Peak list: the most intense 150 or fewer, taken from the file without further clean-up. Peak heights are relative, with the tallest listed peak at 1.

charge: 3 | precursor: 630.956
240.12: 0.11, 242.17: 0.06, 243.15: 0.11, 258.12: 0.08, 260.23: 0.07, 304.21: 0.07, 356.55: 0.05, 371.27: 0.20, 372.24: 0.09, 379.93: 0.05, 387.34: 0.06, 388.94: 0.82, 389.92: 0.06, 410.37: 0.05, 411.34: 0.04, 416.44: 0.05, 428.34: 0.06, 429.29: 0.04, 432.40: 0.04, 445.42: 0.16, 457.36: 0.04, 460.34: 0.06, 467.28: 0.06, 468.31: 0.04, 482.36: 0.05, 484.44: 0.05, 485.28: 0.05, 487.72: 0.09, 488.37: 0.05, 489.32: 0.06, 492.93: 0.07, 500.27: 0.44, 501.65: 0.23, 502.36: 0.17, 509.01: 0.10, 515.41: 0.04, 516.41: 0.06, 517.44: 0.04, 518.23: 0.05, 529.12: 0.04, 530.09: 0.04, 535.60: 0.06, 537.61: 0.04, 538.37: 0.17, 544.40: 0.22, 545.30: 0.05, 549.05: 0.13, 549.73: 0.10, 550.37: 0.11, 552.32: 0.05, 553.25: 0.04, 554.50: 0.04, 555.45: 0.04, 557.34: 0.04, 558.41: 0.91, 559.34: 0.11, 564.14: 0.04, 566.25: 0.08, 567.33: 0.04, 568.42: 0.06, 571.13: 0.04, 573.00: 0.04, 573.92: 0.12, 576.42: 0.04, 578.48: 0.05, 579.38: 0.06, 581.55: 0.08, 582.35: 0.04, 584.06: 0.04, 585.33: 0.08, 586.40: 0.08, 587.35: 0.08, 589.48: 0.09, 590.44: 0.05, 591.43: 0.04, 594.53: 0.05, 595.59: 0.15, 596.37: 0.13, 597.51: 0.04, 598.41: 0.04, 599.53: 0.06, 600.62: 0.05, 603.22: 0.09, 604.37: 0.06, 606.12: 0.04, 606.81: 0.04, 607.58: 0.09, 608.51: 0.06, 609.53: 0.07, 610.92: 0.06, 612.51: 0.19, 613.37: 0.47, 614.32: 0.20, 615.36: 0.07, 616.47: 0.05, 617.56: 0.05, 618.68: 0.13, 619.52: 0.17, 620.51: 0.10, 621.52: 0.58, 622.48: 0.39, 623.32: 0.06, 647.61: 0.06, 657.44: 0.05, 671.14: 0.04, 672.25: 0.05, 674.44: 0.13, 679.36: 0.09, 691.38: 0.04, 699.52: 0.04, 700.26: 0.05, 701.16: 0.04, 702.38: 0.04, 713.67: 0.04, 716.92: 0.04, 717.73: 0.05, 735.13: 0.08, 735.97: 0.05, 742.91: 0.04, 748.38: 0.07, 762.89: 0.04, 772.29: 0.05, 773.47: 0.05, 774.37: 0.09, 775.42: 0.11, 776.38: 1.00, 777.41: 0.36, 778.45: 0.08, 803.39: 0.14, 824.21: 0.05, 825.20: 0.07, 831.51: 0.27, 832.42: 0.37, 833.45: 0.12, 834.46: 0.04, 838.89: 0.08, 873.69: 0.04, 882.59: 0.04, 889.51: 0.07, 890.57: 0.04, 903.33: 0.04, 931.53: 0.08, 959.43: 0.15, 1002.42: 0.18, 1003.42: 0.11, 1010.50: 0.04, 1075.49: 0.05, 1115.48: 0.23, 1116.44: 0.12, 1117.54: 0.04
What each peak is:
mz,ion
388.94,y7^2+
445.42,y8^2+
501.65,b8^2+
558.41,b9^2+
679.36,y6
774.37,b6
776.38,y7
777.41,y7 13C
889.51,y8
890.57,y8 13C
903.33,b7
1002.42,b8
1003.42,b8 13C
1115.48,b9
1116.44,b9 13C
Call: SYEHEQEVLPEQGM[Oxidation]AK (high, 90%)
Modifications: oxidation on M14; Formula: C80H123N21O30S; Calculated monoisotopic mass: 1889.8465 Da; Intensity explained: 28%; Bond coverage: 5 of 15; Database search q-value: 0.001; Protein match: LIM domain and actin-binding protein 1 (CGI_10012729, K1QT91); Measured neutral mass: 1889.846 Da

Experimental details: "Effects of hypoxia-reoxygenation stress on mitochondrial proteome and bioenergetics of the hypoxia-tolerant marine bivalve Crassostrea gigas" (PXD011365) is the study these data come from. Sampled organism(s): Magallana gigas. Experimental condition: material: gill mitochondria; extract: phosphoprotein-enriched mitochondrial proteins. For digestion, trypsin was used. Fragments were measured at unit resolution, so match them within 0.5 m/z.